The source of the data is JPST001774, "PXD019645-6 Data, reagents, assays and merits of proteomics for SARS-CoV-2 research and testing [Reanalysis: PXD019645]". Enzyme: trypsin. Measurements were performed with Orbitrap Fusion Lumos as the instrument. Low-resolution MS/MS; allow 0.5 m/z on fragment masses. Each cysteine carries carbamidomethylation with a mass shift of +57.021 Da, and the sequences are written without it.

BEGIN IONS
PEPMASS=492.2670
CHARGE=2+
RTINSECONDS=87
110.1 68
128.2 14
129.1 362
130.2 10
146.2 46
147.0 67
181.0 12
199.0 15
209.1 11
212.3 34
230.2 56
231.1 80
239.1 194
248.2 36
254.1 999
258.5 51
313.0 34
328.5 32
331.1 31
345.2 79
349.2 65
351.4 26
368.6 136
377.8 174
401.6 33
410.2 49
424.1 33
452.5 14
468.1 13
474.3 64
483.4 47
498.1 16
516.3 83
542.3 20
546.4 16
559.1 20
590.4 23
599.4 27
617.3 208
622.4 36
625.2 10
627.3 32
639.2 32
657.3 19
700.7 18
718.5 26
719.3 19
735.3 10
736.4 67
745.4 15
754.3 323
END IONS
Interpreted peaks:
147.0 y1+
248.2 y2+
345.2 y3+
516.3 y5+
617.3 y6+
754.3 y7+
377.8 y7++
639.2 b6+
129.1 y1-H2O+
231.1 y2-NH3+
599.4 y6-H2O+
212.3 b2-H2O+
349.2 b3-H2O+
254.1 b5-H2O++
622.4 b6-NH3+
718.5 b7-H2O+
368.6 b7++ or y7-H2O++
483.4 precursor-H2O++
110.1 H immonium
Rank 1: TKHTGNPTK 99%
PTMs: none; Formula: C41H70N14O14; Mass error: -0.1 ppm; Intensity explained: 74%; Stretches of unproven order: T1-K2, G5-N6